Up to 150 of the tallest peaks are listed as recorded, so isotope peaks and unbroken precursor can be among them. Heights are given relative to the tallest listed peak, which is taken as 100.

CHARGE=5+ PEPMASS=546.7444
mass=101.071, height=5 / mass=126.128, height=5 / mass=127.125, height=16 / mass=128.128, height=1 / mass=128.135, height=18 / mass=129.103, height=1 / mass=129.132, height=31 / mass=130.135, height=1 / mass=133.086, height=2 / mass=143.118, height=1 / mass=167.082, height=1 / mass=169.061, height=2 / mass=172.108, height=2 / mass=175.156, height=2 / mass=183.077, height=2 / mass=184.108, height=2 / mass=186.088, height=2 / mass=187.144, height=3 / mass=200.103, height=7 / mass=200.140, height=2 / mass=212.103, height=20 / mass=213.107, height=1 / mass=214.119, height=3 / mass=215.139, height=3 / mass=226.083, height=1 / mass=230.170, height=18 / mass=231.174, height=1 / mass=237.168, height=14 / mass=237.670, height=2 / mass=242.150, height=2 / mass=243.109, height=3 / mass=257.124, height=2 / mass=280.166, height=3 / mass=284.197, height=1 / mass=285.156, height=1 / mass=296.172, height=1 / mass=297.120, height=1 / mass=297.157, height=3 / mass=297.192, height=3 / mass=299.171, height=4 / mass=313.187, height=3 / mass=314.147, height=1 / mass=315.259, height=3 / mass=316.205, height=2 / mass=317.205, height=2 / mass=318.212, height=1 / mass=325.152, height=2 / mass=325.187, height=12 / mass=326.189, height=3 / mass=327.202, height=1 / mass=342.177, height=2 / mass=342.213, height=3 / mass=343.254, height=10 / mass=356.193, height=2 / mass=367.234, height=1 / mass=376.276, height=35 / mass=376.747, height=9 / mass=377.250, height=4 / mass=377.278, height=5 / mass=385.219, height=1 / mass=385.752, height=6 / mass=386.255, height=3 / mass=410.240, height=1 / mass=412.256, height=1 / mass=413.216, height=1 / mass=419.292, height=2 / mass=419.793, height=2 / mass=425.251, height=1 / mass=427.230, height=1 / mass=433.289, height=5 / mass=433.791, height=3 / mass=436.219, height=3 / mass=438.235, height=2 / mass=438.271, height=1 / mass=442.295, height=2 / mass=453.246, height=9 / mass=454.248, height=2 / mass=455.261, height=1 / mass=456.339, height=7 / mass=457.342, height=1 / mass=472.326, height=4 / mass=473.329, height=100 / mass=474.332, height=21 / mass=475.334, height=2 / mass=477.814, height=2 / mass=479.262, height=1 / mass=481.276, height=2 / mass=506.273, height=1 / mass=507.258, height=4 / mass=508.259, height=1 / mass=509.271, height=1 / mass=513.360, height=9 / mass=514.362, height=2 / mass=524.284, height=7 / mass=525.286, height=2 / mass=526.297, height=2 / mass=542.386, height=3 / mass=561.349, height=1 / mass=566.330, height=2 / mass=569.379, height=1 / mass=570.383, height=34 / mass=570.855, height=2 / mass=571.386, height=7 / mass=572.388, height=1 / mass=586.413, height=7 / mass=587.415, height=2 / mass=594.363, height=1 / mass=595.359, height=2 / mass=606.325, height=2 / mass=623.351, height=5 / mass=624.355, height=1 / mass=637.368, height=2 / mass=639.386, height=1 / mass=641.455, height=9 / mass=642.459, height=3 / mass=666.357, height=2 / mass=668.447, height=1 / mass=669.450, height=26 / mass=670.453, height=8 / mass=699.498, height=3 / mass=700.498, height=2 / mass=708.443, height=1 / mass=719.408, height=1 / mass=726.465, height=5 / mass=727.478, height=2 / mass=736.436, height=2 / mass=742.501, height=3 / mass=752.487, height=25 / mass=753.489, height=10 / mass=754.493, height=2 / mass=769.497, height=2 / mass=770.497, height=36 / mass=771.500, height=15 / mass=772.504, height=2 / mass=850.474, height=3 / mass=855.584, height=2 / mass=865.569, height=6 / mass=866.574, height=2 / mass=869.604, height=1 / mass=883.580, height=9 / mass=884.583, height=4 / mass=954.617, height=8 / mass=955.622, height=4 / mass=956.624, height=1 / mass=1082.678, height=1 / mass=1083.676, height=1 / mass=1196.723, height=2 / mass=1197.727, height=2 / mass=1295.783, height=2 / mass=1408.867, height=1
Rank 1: [TMT6plex]-LLGGVTIAQGGVLPNIQAVLLPK[TMT6plex]
Match confidence: very strong
Modifications: a TMT 6/10/11-plex tag on the N-terminus and a TMT 6/10/11-plex tag on K23
Calculated monoisotopic mass: 2728.6985 Da
Precursor error: -4.7 ppm
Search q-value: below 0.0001
Neutral mass: 2728.686 Da
Residues whose order the peaks leave open: P14-Q17, A18-V19
Annotated peaks:
* 376.276 = y1 +K[TMT6plex]
* 473.329 = y2 +P
* 237.168 = y2^2
* 586.413 = y3 +L
* 699.498 = y4 +L
* 869.604 = y6 +AV
* 343.254 = b1 +[TMT6plex]-L
* 456.339 = b2 +L
* 513.360 = b3 +G
* 570.383 = b4 +G
* 669.450 = b5 +V
* 770.497 = b6 +T
* 883.580 = b7 +I
* 954.617 = b8 +A
* 1082.678 = b9 +Q
* 1196.723 = b11 +GG
* 1295.783 = b12 +V
* 1408.867 = b13 +L
* 752.487 = b6-H2O
* 865.569 = b7-H2O
* 315.259 = a1
* 542.386 = a4
* 641.455 = a5
* 742.501 = a6
* 855.584 = a7
* 172.108 = AQ-CO internal
* 184.108 = PN-CO internal
* 186.088 = QG internal
* 187.144 = TI-CO internal
* 200.103 = AQ internal
* 212.103 = PN internal
* 214.119 = GGV internal
* 215.139 = TI internal
* 242.150 = IQ internal
* 243.109 = QGG internal
* 257.124 = AQG internal
* 284.197 = AVL internal
* 299.171 = QAV internal
* 313.187 = IAQ internal
* 314.147 = AQGG internal
* 325.187 = LPN internal
* 327.202 = LGGV internal
* 342.177 = QGGV internal
* 356.193 = NIQ internal
* 367.234 = GVLP internal
* 412.256 = IQAV internal
* 427.230 = NIQA internal
* 438.271 = LPNI internal
* 453.246 = PNIQ internal
* 524.284 = PNIQA internal
* 623.351 = PNIQAV internal
* 101.071 = Q immonium
* 230.170 = tag ion
* 126.128 = reporter ion
* 127.125 = reporter ion
* 128.128 = reporter ion
* 128.135 = reporter ion
* 129.132 = reporter ion
* 130.135 = reporter ion
* 213.107 = PN internal isotope
* 231.174 = tag ion isotope
* 237.670 = y2^2 isotope
* 326.189 = LPN internal isotope
* 377.278 = y1 isotope
* 454.248 = PNIQ internal isotope
* 457.342 = b2 isotope
* 474.332 = y2 isotope
* 475.334 = y2 2nd isotope
* 514.362 = b3 isotope
* 525.286 = PNIQA internal isotope
* 571.386 = b4 isotope
* 572.388 = b4 2nd isotope
* 587.415 = y3 isotope
* 624.355 = PNIQAV internal isotope
* 642.459 = a5 isotope
* 670.453 = b5 isotope
* 700.498 = y4 isotope
* 753.489 = b6-H2O isotope
* 754.493 = b6-H2O 2nd isotope
* 771.500 = b6 isotope
* 772.504 = b6 2nd isotope
* 866.574 = b7-H2O isotope
* 884.583 = b7 isotope
* 955.622 = b8 isotope
* 956.624 = b8 2nd isotope
* 1083.676 = b9 isotope
* 1197.727 = b11 isotope

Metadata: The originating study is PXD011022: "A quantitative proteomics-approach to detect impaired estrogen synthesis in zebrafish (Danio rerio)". The sample comes from Danio rerio. Conditions of this sample: material: testis; time: 21 days exposure. Protease used: trypsin. The instrument used was Q Exactive.